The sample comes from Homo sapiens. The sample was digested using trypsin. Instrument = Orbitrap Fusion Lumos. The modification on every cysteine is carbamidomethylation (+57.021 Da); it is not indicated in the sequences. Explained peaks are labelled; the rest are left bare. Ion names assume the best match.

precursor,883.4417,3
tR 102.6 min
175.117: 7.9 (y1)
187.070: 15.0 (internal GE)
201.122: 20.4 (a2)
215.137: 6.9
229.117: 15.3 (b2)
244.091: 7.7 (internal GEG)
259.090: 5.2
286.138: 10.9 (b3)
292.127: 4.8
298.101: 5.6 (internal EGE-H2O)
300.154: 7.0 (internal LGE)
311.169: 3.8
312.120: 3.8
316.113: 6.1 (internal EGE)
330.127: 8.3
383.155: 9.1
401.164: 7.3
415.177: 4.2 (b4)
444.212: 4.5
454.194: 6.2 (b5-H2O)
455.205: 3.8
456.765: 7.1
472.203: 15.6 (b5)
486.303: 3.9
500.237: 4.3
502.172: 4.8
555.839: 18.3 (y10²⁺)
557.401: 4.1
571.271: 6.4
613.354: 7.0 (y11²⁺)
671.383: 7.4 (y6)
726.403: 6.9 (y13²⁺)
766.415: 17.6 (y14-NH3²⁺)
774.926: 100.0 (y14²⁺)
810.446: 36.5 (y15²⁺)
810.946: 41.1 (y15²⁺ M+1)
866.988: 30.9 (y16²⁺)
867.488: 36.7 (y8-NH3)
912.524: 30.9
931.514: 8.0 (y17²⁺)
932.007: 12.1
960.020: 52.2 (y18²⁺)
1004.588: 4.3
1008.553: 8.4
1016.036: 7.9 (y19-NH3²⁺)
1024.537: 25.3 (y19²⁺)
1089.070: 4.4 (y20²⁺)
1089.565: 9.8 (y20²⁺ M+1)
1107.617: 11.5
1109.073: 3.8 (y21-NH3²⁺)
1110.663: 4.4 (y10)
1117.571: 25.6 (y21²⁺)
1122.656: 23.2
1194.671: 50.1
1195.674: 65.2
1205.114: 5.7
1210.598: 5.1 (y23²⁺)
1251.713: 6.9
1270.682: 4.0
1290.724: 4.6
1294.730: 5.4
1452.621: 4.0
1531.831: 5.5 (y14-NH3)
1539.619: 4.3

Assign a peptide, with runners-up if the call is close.
DLGEGEEGELAPPEDLLGRPQALSR - near certain, 99%
Likely also present: EEAAAVPAAAPDDLALLK (2+, m/z 882.97): 259.090 = b2, 330.127 = b3, 401.164 = b4, 557.401 = y5, 571.271 = b6, 1194.671 = y12